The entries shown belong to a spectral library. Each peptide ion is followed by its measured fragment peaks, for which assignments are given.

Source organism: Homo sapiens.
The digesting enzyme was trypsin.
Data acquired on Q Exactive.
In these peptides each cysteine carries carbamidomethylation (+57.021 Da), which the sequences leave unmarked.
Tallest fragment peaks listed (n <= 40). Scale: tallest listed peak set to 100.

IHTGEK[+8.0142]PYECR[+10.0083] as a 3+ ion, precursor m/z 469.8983
102.0550	12	imm(E)
110.0714	100	imm(H)
120.0809	13	?
120.0949	9	?
129.1022	11	?
133.0425	9	imm(C(cam))
137.1056	10	?
137.1163	65	?
141.1019	19	?
155.1275	15	?
166.0615	37	?
173.1290	26	?
185.1270	18	y1
186.1238	32	?
195.0754	6	?
212.1032	8	?
223.1556	10	a2
234.1246	10	?
239.1136	20	?
244.0923	6	?
251.1496	23	b2
280.6639	7	?
315.1567	11	?
345.1586	12	y2
367.6596	7	y5 2+
403.6301	6	?
426.1996	29	?
426.8682	13	?
432.5387	8	?
474.1991	8	y3
561.2313	8	?
579.2736	10	y9 2+
597.3267	10	?
597.8333	34	?
608.3859	7	?
617.2934	7	?
637.2612	7	y4
734.3141	19	y5
853.7672	7	?
938.6445	8	?
Reliability: 99%

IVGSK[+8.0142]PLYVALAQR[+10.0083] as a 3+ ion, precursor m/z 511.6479
120.0810	6	?
129.1021	3	?
136.0758	19	imm(Y)
136.1124	5	?
137.1165	100	?
157.0976	3	y2 2+
157.1336	6	?
167.1042	4	?
183.1493	14	int. PL-CO
185.1279	23	y1
185.1649	65	a2
200.1027	5	int. AQ
206.1384	7	int. SK[+8.0142]-H2O
211.1443	15	int. PL
213.1599	15	b2
216.1225	3	?
224.1486	12	int. SK[+8.0142]
235.1440	3	?
245.1493	3	?
263.1602	10	int. GSK[+8.0142]-H2O
267.1161	3	?
277.1537	3	int. LY
281.1700	3	int. GSK[+8.0142]
295.1621	5	?
313.1864	5	y2
366.1993	3	?
374.2076	13	int. PLY
384.2232	20	y3
473.2789	4	int. PLYV
497.3078	19	y4
544.3138	4	int. PLYVA
568.3441	34	y5
636.3577	3	?
654.3711	3	?
667.4141	18	y6
753.4370	3	?
830.4740	17	y7
866.5229	3	b8
943.5529	6	y8
1040.6122	46	y9
Reliability: 99%

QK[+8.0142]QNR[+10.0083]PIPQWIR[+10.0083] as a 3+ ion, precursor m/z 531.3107
110.0707	10	?
120.0803	11	?
120.0944	10	?
129.1017	12	?
136.0757	40	?
137.1164	72	?
147.1125	11	?
159.0914	15	imm(W)
160.0422	14	?
178.0529	15	?
183.1490	11	?
185.1271	57	y1
210.0252	14	?
212.1477	10	?
226.1175	19	int. PQ
247.1636	39	b2-H2O
248.1482	17	b2-NH3
328.1906	11	b5-H2O 2+
328.6838	15	b5-NH3 2+
355.2047	25	y5 2+
377.2099	14	b6-NH3 2+
419.7544	35	?
433.2590	9	b7-H2O 2+
484.2888	23	y3
525.3060	63	parent-H2O 3+
525.6409	68	parent-NH3 3+
543.3265	10	y8 2+
582.7361	10	?
591.3586	11	?
600.3498	25	y9 2+
612.3519	17	y4
655.3697	13	b5-H2O
655.8680	13	y10-NH3 2+
656.3597	17	b5-NH3
664.3781	55	y10 2+
709.4017	100	y5
732.4313	13	y11 2+
838.4965	13	?
866.4938	10	b7-NH3
919.5366	22	y7
Reliability: 99%